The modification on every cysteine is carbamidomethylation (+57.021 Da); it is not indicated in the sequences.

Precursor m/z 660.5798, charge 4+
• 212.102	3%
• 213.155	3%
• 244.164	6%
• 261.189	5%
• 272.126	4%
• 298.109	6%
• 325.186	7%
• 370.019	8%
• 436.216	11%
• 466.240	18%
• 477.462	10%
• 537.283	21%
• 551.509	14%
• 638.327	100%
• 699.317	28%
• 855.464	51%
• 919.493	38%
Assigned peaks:
m/z 466.240: y(4)
m/z 537.283: y(5) +A
m/z 638.327: y(6) +T
Peptide candidates: {"LADNAPTYEVLLGADPDFVTASFGR": "60%"}

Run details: This one is from Clavibacter nebraskensis NCPPB 2581. The sample: material: bacterial secretome; strain: DOAB232 (weakly aggressive); medium: tomato xylem sap (non-host). The sample was digested using trypsin. Acquisition instrument: Q Exactive.